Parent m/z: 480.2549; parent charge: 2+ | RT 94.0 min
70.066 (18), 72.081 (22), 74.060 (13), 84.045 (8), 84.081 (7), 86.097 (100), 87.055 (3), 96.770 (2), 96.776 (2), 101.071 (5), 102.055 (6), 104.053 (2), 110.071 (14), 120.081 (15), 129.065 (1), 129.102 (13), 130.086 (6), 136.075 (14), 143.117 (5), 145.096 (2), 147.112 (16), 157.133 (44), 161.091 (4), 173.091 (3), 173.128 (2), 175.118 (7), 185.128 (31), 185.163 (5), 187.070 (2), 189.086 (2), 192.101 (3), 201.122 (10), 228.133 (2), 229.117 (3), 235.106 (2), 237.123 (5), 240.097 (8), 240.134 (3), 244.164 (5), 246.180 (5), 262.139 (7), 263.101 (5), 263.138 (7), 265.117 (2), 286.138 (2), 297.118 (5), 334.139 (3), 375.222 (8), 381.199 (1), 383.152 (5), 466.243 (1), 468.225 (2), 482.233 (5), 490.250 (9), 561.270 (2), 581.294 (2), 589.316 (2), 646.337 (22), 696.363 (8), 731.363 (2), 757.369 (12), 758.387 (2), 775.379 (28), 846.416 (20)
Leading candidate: LAEGVDLDK
Confidence: 99%
PTMs: none | Chemical formula: C41H70N10O16 | Error: -2.0 ppm | Explained intensity: 65% | Bond coverage: 8 of 8 | Measured neutral mass: 958.495 Da | Order not shown by the fragments: none
Annotation: 72.08 -> Imm-V, 84.05 -> Imm-E-H2O, 84.08 -> Imm-K-NH3, 86.10 -> Imm-L/I, 102.06 -> Imm-E, 129.10 -> y1-H2O, 130.09 -> y1-NH3, 147.11 -> y1, 157.13 -> a2, 185.13 -> b2, 187.07 -> int. EG, 201.12 -> int. DL-CO, 229.12 -> int. DL, 262.14 -> y2, 286.14 -> int. EGV, 375.22 -> y3, 490.25 -> y4, 589.32 -> y5, 646.34 -> y6, 757.37 -> y7-H2O, 775.38 -> y7, 846.42 -> y8

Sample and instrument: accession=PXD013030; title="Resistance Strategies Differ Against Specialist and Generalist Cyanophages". The sample: organism: Synechococcus; treatment: cyanophage infection. The proteins were cleaved with trypsin. Note that the data were acquired on Q Exactive with HCD fragmentation.